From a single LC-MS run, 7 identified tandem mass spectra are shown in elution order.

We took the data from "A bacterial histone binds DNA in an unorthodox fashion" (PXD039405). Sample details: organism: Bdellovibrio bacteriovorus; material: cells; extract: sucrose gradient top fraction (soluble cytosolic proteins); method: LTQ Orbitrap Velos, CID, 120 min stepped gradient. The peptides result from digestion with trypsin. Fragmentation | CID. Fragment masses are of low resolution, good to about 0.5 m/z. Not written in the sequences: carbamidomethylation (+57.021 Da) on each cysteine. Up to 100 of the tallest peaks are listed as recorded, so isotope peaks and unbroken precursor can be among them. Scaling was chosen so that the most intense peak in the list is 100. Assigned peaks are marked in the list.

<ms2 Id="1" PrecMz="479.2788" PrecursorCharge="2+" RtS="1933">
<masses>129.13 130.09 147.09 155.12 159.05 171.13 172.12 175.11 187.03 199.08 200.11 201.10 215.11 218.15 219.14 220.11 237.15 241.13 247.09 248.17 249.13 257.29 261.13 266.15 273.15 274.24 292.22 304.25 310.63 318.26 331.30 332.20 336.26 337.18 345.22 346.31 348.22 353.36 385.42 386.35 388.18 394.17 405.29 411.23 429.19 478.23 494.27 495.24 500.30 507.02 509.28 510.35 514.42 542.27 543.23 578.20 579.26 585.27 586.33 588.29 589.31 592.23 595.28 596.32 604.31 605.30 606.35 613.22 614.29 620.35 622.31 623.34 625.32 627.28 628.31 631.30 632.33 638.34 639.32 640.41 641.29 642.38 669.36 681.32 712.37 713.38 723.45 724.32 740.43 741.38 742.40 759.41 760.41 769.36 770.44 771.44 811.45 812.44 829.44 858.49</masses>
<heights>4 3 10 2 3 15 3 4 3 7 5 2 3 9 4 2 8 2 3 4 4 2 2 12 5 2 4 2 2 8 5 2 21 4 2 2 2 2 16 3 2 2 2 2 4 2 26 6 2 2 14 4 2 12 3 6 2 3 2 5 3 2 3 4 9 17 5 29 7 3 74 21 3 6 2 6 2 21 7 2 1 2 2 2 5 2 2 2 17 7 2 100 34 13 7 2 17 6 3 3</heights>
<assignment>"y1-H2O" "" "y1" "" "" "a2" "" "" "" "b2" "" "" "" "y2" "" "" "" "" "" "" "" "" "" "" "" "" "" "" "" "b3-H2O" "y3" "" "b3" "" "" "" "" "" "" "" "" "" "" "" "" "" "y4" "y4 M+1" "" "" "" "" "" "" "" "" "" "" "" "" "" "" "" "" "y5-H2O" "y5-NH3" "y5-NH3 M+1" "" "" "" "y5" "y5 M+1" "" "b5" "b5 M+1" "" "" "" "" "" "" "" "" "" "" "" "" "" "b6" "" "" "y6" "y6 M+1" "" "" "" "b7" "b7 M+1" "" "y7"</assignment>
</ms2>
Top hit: VVHQYLAK
Reliability: 99%
Elemental formula: C45H72N12O11
Theoretical neutral mass: 956.5444 Da

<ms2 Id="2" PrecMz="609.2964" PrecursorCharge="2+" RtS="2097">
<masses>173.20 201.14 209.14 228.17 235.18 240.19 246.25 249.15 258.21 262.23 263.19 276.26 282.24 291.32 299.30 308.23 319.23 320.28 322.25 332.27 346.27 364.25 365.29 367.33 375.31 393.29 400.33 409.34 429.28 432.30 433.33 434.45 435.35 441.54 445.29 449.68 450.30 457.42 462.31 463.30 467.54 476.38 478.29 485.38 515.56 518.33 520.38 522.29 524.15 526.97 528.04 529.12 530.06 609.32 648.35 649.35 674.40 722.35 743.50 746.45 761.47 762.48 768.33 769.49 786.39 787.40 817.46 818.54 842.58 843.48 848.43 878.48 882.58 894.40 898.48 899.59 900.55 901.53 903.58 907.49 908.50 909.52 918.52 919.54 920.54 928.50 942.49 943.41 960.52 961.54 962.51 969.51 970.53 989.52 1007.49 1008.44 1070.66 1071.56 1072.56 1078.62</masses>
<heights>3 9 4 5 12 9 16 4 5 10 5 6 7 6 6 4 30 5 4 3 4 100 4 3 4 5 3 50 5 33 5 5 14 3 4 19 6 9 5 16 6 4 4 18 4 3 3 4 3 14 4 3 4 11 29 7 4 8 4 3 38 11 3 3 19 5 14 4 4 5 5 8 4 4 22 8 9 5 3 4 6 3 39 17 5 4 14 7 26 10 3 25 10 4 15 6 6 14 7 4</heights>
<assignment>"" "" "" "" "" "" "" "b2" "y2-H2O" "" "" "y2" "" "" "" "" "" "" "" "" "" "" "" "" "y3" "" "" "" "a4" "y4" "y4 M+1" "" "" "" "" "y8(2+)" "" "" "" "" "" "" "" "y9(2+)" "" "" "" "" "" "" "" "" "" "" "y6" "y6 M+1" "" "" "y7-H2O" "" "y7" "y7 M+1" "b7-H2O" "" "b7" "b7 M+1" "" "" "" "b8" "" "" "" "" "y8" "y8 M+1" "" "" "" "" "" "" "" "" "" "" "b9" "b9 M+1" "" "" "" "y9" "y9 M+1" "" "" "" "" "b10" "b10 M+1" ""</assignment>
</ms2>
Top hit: TM(ox)AHLTDGVEK
Reliability: 99%
Elemental formula: C50H84N14O19S
Theoretical neutral mass: 1216.5758 Da

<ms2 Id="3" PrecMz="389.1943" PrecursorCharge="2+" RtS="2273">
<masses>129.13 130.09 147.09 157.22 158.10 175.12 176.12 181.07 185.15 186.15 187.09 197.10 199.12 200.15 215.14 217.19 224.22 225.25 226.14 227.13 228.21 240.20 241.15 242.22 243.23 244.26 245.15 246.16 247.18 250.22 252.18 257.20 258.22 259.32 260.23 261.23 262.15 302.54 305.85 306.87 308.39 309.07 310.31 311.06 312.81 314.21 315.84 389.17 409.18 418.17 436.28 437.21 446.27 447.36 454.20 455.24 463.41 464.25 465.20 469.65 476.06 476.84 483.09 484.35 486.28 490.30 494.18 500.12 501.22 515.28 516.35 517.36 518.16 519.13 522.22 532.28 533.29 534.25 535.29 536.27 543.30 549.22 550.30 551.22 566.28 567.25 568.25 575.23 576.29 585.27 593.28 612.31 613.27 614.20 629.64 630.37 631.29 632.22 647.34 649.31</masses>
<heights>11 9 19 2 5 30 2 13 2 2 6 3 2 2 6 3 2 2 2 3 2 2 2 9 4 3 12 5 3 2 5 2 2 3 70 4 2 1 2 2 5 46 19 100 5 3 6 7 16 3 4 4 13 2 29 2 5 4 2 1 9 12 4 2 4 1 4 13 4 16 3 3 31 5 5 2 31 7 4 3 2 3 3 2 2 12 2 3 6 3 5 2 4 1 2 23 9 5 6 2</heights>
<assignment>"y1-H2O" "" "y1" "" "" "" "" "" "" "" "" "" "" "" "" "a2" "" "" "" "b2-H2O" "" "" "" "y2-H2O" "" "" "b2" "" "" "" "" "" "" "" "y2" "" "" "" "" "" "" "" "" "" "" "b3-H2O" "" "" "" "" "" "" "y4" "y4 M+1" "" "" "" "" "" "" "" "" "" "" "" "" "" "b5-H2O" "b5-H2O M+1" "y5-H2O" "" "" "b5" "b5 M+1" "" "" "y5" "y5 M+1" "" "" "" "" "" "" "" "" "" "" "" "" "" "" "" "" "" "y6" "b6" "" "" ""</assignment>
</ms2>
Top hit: M(ox)PSGELK
Reliability: 99%
Elemental formula: C32H56N8O12S
Theoretical neutral mass: 776.3738 Da

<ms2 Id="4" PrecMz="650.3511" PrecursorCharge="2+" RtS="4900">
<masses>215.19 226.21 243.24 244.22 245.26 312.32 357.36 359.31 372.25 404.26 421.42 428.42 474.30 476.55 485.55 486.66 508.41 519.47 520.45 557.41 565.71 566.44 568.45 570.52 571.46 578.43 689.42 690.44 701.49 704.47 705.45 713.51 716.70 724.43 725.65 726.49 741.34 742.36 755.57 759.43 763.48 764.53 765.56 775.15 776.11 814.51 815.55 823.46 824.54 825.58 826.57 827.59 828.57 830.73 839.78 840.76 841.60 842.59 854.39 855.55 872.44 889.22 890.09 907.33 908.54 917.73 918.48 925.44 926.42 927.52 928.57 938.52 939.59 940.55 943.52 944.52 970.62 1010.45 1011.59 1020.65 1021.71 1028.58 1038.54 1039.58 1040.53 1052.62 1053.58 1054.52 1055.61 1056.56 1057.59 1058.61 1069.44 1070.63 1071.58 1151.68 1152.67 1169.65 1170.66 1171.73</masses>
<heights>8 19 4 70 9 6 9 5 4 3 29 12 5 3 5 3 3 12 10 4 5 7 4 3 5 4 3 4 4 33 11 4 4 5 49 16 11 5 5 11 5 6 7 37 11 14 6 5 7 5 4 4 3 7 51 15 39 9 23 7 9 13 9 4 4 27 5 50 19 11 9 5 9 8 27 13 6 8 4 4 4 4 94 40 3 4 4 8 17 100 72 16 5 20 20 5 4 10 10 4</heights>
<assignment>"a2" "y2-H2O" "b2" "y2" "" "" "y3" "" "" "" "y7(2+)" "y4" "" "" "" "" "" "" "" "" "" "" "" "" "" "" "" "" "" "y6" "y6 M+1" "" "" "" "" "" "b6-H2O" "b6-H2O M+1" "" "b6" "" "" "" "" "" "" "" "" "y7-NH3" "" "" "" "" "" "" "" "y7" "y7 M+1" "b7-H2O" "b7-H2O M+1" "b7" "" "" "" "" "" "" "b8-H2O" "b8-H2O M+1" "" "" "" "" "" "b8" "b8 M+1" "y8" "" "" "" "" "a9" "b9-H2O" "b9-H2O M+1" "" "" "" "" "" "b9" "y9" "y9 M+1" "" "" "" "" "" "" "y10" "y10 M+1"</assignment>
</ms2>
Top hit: EISEHYLAIPK
Reliability: 99%
Elemental formula: C60H94N14O18
Theoretical neutral mass: 1298.6871 Da

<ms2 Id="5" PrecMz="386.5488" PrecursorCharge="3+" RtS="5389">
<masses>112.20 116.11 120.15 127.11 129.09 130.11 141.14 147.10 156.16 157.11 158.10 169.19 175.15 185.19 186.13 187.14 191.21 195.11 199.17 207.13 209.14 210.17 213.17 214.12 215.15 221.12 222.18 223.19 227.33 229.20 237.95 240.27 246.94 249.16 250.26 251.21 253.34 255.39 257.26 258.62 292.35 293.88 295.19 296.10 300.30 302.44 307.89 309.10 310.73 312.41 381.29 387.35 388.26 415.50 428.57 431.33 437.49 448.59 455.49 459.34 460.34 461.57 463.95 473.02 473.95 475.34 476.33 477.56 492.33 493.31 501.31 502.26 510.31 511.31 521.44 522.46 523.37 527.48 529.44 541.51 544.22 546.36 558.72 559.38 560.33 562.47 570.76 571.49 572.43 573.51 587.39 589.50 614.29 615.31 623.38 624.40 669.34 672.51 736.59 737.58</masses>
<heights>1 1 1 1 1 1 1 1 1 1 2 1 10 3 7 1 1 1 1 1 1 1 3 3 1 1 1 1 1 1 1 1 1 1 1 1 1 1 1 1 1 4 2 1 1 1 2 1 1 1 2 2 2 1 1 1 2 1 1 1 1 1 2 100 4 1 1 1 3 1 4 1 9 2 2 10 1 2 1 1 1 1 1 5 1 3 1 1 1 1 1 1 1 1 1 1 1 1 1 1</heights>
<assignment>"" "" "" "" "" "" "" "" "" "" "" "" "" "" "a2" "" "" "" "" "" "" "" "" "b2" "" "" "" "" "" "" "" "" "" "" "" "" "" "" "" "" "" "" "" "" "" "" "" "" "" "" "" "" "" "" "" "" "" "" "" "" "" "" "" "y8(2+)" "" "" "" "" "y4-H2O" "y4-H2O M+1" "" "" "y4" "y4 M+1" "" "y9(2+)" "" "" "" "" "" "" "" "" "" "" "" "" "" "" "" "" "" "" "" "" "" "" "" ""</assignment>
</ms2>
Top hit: NVAHILESFK
Reliability: 99%
Elemental formula: C53H84N14O15
Theoretical neutral mass: 1156.6241 Da

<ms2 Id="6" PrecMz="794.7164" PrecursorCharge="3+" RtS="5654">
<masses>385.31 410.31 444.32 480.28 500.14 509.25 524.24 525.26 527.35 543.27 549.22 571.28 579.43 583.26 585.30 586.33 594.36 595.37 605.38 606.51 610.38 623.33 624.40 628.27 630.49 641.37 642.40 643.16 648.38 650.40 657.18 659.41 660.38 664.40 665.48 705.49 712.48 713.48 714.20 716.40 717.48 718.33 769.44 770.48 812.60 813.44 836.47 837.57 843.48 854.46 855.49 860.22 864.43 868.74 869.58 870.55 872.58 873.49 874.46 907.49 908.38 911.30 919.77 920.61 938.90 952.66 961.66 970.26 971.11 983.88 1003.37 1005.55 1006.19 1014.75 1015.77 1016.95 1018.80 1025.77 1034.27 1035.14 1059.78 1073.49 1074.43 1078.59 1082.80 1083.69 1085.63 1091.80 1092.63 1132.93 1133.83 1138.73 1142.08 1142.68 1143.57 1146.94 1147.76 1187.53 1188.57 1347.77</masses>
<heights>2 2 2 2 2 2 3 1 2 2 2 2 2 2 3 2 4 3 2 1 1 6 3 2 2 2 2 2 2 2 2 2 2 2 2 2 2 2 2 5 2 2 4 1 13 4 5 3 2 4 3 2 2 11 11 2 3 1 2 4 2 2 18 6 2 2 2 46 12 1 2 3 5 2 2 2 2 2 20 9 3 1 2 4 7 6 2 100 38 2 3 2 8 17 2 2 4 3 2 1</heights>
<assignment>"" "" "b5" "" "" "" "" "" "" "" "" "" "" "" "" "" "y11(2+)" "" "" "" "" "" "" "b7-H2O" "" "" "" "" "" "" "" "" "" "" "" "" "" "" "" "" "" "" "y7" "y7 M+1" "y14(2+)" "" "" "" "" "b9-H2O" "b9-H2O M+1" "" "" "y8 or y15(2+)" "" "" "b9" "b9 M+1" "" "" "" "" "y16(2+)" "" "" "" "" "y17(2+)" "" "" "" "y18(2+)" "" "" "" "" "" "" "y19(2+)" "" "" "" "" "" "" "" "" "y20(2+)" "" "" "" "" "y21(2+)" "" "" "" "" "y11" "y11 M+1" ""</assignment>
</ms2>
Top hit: VTDGATTLLYCGDM(ox)VPTSTHVK
Reliability: 99%
Elemental formula: C101H164N26O36S2
Theoretical neutral mass: 2381.1243 Da

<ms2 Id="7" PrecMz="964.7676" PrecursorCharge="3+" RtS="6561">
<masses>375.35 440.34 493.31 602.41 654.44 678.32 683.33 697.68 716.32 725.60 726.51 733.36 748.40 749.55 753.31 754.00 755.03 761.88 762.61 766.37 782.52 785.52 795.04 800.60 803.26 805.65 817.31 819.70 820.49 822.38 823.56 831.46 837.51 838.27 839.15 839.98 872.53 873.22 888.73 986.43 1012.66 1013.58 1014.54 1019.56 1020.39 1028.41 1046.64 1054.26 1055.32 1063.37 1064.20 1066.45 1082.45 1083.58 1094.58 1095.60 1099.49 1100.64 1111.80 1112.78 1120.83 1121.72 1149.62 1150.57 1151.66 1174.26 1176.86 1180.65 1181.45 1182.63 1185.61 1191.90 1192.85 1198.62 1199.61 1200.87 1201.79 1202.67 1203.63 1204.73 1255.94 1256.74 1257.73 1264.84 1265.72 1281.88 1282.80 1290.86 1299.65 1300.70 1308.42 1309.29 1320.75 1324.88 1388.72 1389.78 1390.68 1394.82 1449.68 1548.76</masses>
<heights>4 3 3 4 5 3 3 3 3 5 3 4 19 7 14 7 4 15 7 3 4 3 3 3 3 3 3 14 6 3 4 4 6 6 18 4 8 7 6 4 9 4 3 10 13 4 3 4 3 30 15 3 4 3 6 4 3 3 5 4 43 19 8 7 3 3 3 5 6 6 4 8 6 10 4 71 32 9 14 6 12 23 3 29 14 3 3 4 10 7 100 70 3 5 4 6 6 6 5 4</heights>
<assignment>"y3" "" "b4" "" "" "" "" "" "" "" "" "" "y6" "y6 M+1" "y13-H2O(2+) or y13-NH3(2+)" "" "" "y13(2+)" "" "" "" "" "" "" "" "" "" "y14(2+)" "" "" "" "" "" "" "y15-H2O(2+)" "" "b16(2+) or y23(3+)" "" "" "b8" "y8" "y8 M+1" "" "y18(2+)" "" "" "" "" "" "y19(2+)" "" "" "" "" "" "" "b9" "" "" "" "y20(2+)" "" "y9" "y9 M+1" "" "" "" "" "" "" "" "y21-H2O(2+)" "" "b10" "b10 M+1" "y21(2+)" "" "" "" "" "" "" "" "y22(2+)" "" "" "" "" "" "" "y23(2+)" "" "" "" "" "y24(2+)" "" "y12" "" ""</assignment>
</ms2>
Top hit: NYSQCDSMLVGDQSSAHTYPYIEVK
Reliability: 99%
Elemental formula: C124H186N32O44S2
Theoretical neutral mass: 2891.2742 Da